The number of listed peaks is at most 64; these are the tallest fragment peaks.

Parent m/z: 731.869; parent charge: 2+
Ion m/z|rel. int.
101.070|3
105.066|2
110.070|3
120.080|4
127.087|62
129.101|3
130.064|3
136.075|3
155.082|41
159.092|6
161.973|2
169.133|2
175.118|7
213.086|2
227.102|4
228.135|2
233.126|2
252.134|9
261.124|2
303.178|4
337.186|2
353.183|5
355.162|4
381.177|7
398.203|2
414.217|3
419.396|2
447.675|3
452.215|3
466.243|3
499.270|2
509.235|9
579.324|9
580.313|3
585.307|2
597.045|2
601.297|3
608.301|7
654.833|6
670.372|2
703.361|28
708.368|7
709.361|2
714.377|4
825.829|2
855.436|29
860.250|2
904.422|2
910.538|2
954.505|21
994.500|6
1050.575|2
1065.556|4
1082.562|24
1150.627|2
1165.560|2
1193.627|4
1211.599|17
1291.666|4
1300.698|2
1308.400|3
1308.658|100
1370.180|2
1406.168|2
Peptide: GPPEQVFELYQR, near certain
Formula: C67H99N17O20 | Theoretical neutral mass: 1461.7252 Da | Bonds covered: 11 of 11 | Protein: Thyroglobulin (TG, P01266) | Observed mass: 1461.723 Da
Assigned peaks:
101.070,imm Q
120.080,imm F
127.087,a2
136.075,imm Y
155.082,b2
175.118,y1
227.102,internal PE
228.135,internal QV
252.134,b3
303.178,y2
353.183,a4
355.162,internal PEQ
381.177,b4
452.215,internal PPEQ
466.243,y3
509.235,b5
579.324,y4
580.313,a6
601.297,internal PEQVF
608.301,b6
654.833,y10^2
703.361,y11^2
708.368,y5
855.436,y6
954.505,y7
1082.562,y8
1211.599,y9
1308.658,y10

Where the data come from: The sample derives from Homo sapiens. The data were collected using HCD fragmentation.